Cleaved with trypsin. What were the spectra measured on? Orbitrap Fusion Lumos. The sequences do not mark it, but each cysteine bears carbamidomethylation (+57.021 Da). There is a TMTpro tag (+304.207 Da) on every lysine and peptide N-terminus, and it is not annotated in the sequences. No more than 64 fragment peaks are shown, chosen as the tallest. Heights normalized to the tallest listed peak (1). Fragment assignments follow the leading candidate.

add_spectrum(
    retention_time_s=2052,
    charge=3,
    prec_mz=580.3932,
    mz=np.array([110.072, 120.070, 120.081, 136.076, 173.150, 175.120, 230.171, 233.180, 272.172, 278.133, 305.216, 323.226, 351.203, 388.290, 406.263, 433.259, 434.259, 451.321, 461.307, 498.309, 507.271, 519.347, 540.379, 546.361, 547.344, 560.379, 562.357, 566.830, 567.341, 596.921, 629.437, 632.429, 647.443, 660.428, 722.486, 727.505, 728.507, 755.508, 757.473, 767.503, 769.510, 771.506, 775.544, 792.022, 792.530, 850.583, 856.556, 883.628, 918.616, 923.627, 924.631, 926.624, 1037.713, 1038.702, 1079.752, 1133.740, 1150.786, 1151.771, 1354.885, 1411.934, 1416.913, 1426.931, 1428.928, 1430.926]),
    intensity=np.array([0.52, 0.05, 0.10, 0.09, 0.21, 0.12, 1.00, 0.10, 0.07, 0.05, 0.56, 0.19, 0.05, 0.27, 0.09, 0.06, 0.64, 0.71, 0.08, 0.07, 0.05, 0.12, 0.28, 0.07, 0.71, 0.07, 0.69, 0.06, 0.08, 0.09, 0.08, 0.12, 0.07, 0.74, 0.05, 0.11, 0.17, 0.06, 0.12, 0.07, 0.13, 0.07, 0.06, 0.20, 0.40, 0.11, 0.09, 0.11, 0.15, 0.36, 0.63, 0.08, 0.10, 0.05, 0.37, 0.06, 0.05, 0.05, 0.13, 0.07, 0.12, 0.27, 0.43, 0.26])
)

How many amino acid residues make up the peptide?
Peptide length = 7 residues.

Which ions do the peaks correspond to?
305.216 is tag ion, 406.263 is a1+, 434.259 is b1+, 451.321 is y1+, 519.347 is a2+, 540.379 is y4++, 547.344 is b2+, 596.921 is y5++, 629.437 is PVK internal, 632.429 is a3+, 660.428 is b3+, 757.473 is b4+, 856.556 is b5+, 883.628 is y2+, 1079.752 is y4+

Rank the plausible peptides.
ELLPVKK
ID confidence: almost certain, 99%
Runners-up: -